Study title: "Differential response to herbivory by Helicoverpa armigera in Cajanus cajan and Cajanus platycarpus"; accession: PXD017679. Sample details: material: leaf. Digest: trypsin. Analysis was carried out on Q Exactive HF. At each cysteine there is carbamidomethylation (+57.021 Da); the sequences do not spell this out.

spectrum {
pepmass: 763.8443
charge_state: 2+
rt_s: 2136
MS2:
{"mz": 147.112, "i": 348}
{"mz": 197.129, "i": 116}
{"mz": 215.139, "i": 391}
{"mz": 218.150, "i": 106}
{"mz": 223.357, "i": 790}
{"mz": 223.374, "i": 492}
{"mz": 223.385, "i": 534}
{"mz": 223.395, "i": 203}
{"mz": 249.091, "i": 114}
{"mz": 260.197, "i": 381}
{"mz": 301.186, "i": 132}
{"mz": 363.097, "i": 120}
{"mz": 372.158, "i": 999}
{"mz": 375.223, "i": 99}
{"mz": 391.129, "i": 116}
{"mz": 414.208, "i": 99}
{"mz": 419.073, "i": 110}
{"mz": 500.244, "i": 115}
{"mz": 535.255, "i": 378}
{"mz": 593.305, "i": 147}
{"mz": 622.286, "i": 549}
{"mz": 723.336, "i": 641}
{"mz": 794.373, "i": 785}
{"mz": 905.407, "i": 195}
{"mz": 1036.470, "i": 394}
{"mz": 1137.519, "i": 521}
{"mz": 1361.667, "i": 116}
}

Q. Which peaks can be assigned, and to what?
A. 147.11 y1 +K, 260.20 y2 +L, 375.22 y3 +D, 535.26 y4 +C, 622.29 y5 +S, 723.34 y6 +T, 794.37 y7 +A, 1036.47 y9 +NQ, 1137.52 y10 +T, 905.41 b8, 372.16 b3-H2O, 215.14 a2, 249.09 M[+15.9949]T internal, 363.10 SCD internal

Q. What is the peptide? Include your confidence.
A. {"EIM[+15.9949]TNQATSCDLK": 0.99}

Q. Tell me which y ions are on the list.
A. y1, y2, y3, y4, y5, y6, y7, y9 and y10.

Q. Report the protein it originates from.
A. Small ribosomal subunit protein eS1 (KK1_007692, A0A151U6P5), residues 170 to 182.

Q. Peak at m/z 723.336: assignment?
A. Ion y6 is the peak at m/z 723.336: the last 6 residues (TSCDLK), charge 1+.